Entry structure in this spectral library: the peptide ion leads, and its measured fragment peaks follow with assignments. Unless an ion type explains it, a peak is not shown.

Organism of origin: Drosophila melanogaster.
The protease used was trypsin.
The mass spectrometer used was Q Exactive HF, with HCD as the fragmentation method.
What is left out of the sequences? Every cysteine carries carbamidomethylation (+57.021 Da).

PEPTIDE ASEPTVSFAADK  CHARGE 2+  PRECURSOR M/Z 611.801
(102.06, 0.75) (immonium E)
(129.10, 0.21) (y1-18)
(130.09, 0.06) (y1-17)
(131.08, 0.08) (a2)
(141.07, 0.41) (b2-18)
(147.11, 0.19) (y1)
(159.08, 0.23) (b2)
(171.11, 0.12) (PT-28 internal)
(199.11, 0.11) (PT internal)
(262.14, 0.08) (y2)
(270.11, 0.34) (b3-18)
(333.18, 0.10) (y3)
(404.22, 0.21) (y4)
(468.24, 0.56) (y9^2)
(551.28, 0.11) (y5)
(638.32, 0.70) (y6)
(737.38, 0.43) (y7)
(838.43, 0.34) (y8)
(935.48, 1.00) (y9)
Posterior probability: 99%

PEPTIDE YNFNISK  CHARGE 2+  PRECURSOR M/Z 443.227
(84.08, 0.05) (immonium K-17)
(86.10, 0.30) (immonium L/I)
(87.06, 0.02) (immonium N)
(120.08, 0.05) (immonium F)
(129.10, 0.08) (y1-18)
(130.09, 0.04) (y1-17)
(136.08, 1.00) (immonium Y)
(147.11, 0.09) (y1)
(201.12, 0.01) (IS internal)
(216.13, 0.03) (y2-18)
(234.12, 0.01) (NF-28 internal)
(234.15, 0.15) (y2)
(250.12, 0.02) (a2)
(261.09, 0.05) (b2-17)
(262.12, 0.14) (NF internal)
(278.11, 0.07) (b2)
(347.23, 0.05) (y3)
(375.20, 0.02) (FNI internal)
(376.16, 0.05) (NFN internal)
(461.28, 0.05) (y4)
(489.25, 0.01) (NFNI internal)
(608.34, 0.09) (y5)
(705.36, 0.03) (y6-17)
(722.39, 0.05) (y6)
Posterior probability: 99%

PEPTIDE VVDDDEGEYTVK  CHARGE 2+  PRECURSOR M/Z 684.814
(102.06, 0.03) (immonium E)
(129.10, 0.06) (y1-18)
(130.09, 0.04) (y1-17)
(147.11, 0.09) (y1)
(171.15, 1.00) (a2)
(199.14, 0.26) (b2)
(215.10, 0.04) (VD internal)
(231.06, 0.03) (DD internal)
(245.08, 0.03) (DE internal)
(246.18, 0.03) (y2)
(314.17, 0.04) (b3)
(346.09, 0.03) (DDD internal)
(347.23, 0.10) (y3)
(475.13, 0.03) (DDDE internal)
(510.29, 0.14) (y4)
(696.36, 0.16) (y6)
(807.40, 0.03) (y7-18)
(825.41, 0.11) (y7)
(940.43, 0.10) (y8)
(1055.46, 0.12) (y9)
(1152.47, 0.05) (y10-18)
(1170.48, 0.60) (y10)
(1269.55, 0.08) (y11)
Posterior probability: 99%

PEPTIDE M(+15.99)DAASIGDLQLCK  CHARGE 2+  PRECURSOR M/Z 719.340
(129.10, 0.46) (y1-18)
(130.09, 0.15) (y1-17)
(143.12, 0.05) (IG-28 internal)
(147.11, 0.16) (y1)
(171.11, 0.05) (IG internal)
(173.13, 0.06) (SI-28 internal)
(199.07, 0.17) (b2-64)
(201.12, 0.09) (SI internal)
(242.15, 0.07) (LQ internal)
(263.07, 1.00) (b2)
(270.11, 0.21) (b3-64)
(306.11, 0.06) (a3)
(307.14, 0.33) (y2)
(316.10, 0.06) (b3-18)
(334.11, 0.99) (b3)
(341.15, 0.06) (b4-64)
(405.14, 0.18) (b4)
(414.20, 0.05) (GDLQ internal)
(420.23, 0.29) (y3)
(474.16, 0.07) (b5-18)
(492.18, 0.06) (b5)
(530.28, 0.06) (y4-18)
(548.29, 0.15) (y4)
(661.37, 0.34) (y5)
(776.40, 0.06) (y6)
(833.42, 0.73) (y7)
(946.50, 0.31) (y8)
(1016.51, 0.05) (y9-17)
(1033.54, 0.61) (y9)
(1104.57, 0.37) (y10)
(1175.61, 0.15) (y11)
Posterior probability: 99%

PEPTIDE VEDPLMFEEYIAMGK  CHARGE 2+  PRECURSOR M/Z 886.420
(129.10, 0.43) (y1-18)
(130.09, 0.24) (y1-17)
(136.08, 0.36) (immonium Y)
(147.11, 0.28) (y1)
(183.15, 0.70) (PL-28 internal)
(185.09, 0.16) (DP-28 internal)
(201.12, 0.62) (a2)
(204.13, 0.46) (y2)
(211.14, 0.67) (PL internal)
(213.09, 0.19) (DP internal)
(229.12, 0.41) (b2)
(326.17, 0.51) (DPL internal)
(335.18, 0.40) (y3)
(342.18, 0.22) (PLM internal)
(344.15, 0.40) (b3)
(406.21, 0.71) (y4)
(519.30, 0.27) (y5)
(554.28, 0.15) (b5)
(682.36, 0.25) (y6)
(685.32, 0.16) (b6)
(811.41, 0.22) (y7)
(940.45, 0.52) (y8)
(1087.52, 1.00) (y9)
(1218.56, 0.78) (y10)
(1331.64, 0.22) (y11)
(1428.69, 0.31) (y12)
Posterior probability: 99%